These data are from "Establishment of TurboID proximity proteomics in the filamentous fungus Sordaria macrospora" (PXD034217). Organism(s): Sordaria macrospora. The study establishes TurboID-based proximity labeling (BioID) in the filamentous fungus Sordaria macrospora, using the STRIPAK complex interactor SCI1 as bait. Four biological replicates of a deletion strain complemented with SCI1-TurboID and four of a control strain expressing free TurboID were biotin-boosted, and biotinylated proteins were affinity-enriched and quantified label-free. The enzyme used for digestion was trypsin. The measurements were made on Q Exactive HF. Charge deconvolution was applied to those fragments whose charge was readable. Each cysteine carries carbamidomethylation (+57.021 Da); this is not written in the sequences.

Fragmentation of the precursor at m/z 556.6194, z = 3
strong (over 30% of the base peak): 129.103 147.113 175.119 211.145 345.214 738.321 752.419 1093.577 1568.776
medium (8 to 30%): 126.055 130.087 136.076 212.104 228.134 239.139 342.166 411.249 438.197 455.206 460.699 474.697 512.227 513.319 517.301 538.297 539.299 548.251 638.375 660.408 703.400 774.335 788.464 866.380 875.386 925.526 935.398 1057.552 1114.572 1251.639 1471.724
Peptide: VPGYHGPEQSVEQLK
Reliability: 99%
Chemical formula: C74H114N20O24; Explained intensity: 34%; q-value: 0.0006; Protein: Uncharacterized protein (SMACR_01282, A0A8S8ZXI4); Residues: 179-193; Taxon: Sordaria macrospora; Measured neutral mass: 1666.836 Da; Specificity: one end was not made by the enzyme
Fragment annotation:
147.11 → y1
517.30 → y4
703.40 → y6
1057.55 → y9
1114.57 → y10
1251.64 → y11
1471.72 → y13
1568.78 → y14
129.10 → y1-H2O
130.09 → y1-NH3
455.21 → internal PGYH
512.23 → internal PGYHG
136.08 → imm Y